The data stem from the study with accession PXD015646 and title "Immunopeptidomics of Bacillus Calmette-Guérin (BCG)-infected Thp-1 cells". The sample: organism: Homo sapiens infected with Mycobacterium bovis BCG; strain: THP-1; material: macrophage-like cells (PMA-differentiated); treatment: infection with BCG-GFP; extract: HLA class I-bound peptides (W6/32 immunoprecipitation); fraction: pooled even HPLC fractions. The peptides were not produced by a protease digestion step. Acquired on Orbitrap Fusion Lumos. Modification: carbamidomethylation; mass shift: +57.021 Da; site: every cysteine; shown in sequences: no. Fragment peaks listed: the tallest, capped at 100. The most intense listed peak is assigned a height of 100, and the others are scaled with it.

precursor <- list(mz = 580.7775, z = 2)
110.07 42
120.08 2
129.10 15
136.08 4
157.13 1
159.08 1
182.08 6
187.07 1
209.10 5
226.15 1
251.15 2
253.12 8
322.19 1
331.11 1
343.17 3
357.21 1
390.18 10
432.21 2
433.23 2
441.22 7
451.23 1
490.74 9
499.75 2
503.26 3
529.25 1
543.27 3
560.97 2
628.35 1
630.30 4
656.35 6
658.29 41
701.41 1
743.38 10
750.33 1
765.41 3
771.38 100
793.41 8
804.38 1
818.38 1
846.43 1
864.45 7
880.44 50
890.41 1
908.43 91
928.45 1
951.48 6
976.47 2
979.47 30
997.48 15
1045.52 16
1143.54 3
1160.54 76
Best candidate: DARWEIHAY (high, 99%)
Mods: none | Molecular formula: C53H73N15O15 | Calculated monoisotopic mass: 1159.5411 Da | Precursor error: -0.5 ppm | Matched intensity: 84% | Bond coverage: 8 of 8 | Precursor neutral mass: 1159.540 Da | Stretches of unproven order: none
Labelled peaks: y1 182.08 | y2 253.12 | y3 390.18 | y4 503.26 | y6 818.38 | y8 1045.52 | b2 187.07 | b3 343.17 | b4 529.25 | b5 658.29 | b6 771.38 | b7 908.43 | b8 979.47 | a2 159.08 | a5 630.30 | a6 743.38 | a7 880.44 | a8 951.48 | p 1160.54 | internal HA 209.10 | internal IH 251.15 | internal IHA 322.19 | internal EIHA 451.23 | internal ARWE 543.27 | immonium H 110.07 | immonium Y 136.08